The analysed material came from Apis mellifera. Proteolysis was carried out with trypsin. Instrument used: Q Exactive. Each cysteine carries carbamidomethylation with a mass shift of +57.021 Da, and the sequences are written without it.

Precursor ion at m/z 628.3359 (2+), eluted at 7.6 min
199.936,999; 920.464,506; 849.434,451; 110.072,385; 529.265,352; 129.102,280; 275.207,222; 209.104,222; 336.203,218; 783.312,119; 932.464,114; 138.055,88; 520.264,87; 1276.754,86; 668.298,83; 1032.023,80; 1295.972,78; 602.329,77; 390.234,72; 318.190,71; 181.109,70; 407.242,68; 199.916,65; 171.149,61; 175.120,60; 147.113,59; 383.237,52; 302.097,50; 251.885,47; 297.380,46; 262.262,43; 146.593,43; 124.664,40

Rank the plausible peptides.
- VVHATAATDDKK: almost certain, 99%

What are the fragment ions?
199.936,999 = ?; 920.464,506 = y9; 849.434,451 = y8; 110.072,385 = imm(H); 529.265,352 = y10++; 129.102,280 = y1-H2O; 275.207,222 = y2; 209.104,222 = int HA; 336.203,218 = b3; 783.312,119 = ?; 932.464,114 = ?; 138.055,88 = ?; 520.264,87 = y10-H2O++; 1276.754,86 = ?; 668.298,83 = ?; 1032.023,80 = ?; 1295.972,78 = ?; 602.329,77 = ?; 390.234,72 = y3; 318.190,71 = b3-H2O; 181.109,70 = int HA-CO; 407.242,68 = b4; 199.916,65 = ?; 171.149,61 = a2; 175.120,60 = ?; 147.113,59 = y1; 383.237,52 = ?; 302.097,50 = ?; 251.885,47 = ?; 297.380,46 = ?; 262.262,43 = ?; 146.593,43 = ?; 124.664,40 = ?

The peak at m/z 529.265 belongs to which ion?
m/z 529.265 represents y10++, namely the last 10 residues (HATAATDDKK), charge 2+.

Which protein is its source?
Transcription factor BTF3 (LOC726620, A0A7M7L6B0), residues 27 to 38.

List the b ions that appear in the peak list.
b3 and b4.